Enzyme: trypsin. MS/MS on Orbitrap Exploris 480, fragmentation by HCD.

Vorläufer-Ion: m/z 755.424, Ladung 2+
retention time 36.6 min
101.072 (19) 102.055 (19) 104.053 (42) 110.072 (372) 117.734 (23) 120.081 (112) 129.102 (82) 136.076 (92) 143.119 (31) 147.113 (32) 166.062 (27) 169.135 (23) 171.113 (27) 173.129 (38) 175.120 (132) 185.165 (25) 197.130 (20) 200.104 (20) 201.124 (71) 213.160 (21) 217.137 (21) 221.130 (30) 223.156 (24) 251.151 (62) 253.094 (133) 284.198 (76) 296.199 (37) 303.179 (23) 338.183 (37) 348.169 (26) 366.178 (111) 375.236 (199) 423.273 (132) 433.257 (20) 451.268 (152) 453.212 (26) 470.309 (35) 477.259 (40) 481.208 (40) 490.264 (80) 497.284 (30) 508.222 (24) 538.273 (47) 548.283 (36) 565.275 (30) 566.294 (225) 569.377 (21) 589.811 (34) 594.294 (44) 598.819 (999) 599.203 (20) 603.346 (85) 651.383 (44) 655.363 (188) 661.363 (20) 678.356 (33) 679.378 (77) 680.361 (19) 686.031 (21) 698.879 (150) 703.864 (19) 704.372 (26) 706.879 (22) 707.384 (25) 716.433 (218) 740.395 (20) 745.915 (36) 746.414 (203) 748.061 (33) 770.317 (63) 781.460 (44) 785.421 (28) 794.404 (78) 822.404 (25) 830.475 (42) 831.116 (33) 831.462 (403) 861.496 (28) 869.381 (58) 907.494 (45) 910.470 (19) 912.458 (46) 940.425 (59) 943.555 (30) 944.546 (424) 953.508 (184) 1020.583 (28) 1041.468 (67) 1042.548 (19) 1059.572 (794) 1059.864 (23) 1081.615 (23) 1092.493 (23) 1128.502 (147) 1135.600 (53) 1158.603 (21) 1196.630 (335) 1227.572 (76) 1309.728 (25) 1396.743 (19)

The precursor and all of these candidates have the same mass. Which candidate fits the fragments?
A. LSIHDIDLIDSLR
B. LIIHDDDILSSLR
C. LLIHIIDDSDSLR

It is A, LSIHDIDLIDSLR. Matched b and y ion counts: 22 for A, 7 for B and 7 for C.

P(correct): 99%
Identified fragments:
110.072,Imm-H
173.129,a2
175.120,y1
201.124,b2
223.156,internal IH-CO
251.151,internal IH
253.094,internal HD
296.199,b3-H2O
338.183,internal SIH
366.178,internal IHD
375.236,y3
423.273,a4
433.257,b4-H2O
451.268,b4
453.212,internal SIHD
481.208,internal HDID
490.264,y4
548.283,b5-H2O
566.294,b5
589.811,y10-H2O^2+
598.819,y10^2+
603.346,y5
651.383,a6
655.363,y11^2+
661.363,b6-H2O
679.378,b6
698.879,y12^2+
716.433,y6
746.414,precursor-H2O^2+
794.404,b7
831.462,y7
907.494,b8
944.546,y8
1020.583,b9
1042.548,y9-NH3
1059.572,y9
1135.600,b10
1196.630,y10
1309.728,y11
1396.743,y12
Further peaks fit a co-eluting peptide: AGALDHLATLLEQR/2 at m/z 754.43, with b3 200.104, y2 303.179, b6 565.275, b7 678.356, y7 830.475, y8 943.555